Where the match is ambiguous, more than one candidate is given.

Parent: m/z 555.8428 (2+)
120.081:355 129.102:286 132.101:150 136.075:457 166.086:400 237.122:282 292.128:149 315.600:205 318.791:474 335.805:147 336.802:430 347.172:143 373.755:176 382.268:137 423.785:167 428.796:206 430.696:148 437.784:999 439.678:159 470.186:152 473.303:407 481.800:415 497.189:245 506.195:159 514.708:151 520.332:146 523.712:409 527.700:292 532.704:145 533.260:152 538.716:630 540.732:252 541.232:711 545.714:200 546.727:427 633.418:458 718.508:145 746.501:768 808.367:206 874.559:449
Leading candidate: HRLLLIQAF [confident]
Modifications: none; Elemental formula: C53H87N15O11; Theoretical neutral mass: 1109.6709 Da; Error: +0.1 ppm; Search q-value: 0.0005; Protein match: Cytoplasmic dynein 1 heavy chain 1 (DYNC1H1, Q14204); Observed mass: 1109.671 Da; Residues the ladder does not order: H1-L4
Marked peaks:
m/z 437.784: b7 2+
m/z 746.501: b6
m/z 633.418: b5
m/z 874.559: b7
m/z 473.303: b8 2+
m/z 166.086: y1
m/z 120.081: immonium F
m/z 237.122: y2
m/z 373.755: b6 2+
m/z 520.332: b4
m/z 718.508: a6
m/z 347.172: y3-H2O

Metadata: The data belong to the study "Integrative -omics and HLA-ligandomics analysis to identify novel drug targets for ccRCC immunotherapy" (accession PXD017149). Source species: Homo sapiens. The sample: material: tumor tissue; clinical group: clear cell renal cell carcinoma; extract: HLA class I peptides (W6/32 immunoprecipitation). The peptides were measured without protease digestion. Spectra from LTQ Orbitrap, fragmentation method HCD.